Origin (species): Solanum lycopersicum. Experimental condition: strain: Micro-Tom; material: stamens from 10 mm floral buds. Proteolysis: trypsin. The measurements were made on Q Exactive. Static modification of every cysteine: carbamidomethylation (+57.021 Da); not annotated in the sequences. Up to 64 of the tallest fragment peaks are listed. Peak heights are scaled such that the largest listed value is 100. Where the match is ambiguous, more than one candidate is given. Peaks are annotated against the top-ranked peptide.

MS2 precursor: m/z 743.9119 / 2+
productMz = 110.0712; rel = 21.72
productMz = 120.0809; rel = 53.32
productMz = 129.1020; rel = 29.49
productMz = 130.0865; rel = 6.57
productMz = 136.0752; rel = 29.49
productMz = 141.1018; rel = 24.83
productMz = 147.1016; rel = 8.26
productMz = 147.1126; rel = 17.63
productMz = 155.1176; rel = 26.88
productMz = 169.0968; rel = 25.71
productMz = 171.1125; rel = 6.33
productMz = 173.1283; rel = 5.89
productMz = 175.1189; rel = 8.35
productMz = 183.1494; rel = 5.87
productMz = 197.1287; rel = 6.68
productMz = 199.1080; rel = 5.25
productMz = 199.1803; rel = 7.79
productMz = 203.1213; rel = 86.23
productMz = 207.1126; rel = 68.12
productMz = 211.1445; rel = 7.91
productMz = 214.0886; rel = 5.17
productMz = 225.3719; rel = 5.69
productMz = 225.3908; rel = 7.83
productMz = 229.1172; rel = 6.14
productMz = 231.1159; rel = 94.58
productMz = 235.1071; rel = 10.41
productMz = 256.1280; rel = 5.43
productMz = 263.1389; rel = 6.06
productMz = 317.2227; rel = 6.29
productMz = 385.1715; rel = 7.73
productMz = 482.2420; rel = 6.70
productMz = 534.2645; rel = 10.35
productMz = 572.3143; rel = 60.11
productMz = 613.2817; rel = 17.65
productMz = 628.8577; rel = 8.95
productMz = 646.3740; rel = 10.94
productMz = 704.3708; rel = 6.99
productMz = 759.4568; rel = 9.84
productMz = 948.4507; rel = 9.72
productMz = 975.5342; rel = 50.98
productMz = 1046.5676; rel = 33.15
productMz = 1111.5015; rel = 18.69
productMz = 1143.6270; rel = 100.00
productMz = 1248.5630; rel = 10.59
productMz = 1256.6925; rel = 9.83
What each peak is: 1143.6270 y11, 231.1159 b2, 203.1213 a2, 572.3143 y11++, 975.5342 y9, 1046.5676 y10, 129.1020 y1-H2O, 169.0968 internal PA, 141.1018 internal PA-CO, 613.2817 internal PASEID, 147.1126 y1, 646.3740 y6, 759.4568 y7, 1256.6925 y12, 628.8577 y12++, 211.1445 internal LP, 385.1715 internal PASE, 130.0865 y1-NH3, 171.1125 internal AV, 317.2227 y3, 229.1172 internal ID, 183.1494 internal LP-CO, 256.1280 internal PAS
Putative peptide: VMLPASEIDLTAVK
P(correct): 99%
Modifications: none
Elemental formula: C66H115N15O21S